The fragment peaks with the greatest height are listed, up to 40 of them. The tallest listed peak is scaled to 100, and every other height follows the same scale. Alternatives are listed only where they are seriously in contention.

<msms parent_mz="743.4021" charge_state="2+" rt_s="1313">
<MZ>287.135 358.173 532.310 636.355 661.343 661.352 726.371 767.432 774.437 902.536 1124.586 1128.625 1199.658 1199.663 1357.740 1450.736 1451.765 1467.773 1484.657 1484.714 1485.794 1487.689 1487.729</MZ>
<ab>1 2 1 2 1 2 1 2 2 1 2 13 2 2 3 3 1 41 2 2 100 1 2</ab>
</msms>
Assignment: QSAAPEKIEAVQSK - firm
Modified residues: none; Chemical formula: C63H108N18O23; Share of listed intensity explained: 69%; Bond coverage: 8 of 13; Specificity: one end was not made by the enzyme
Fragment matches:
m/z 532.31: y5
m/z 661.35: y6
m/z 774.44: y7
m/z 902.54: y8
m/z 1128.63: y10
m/z 1199.66: y11
m/z 1357.74: y13
m/z 287.14: b3
m/z 358.17: b4
m/z 1124.59: b11
m/z 661.34: b13-H2O++
m/z 1485.79: precursor

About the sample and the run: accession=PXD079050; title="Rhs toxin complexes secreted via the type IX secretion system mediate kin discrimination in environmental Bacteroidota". Taxonomy: Chryseobacterium nematophagum. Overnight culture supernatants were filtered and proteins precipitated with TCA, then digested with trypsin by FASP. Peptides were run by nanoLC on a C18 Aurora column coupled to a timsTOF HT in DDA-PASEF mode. Sample details: material: culture supernatant (secreted proteins); time: overnight culture; extract: TCA precipitation. Peptides were produced with trypsin as the protease. Instrument | timsTOF HT.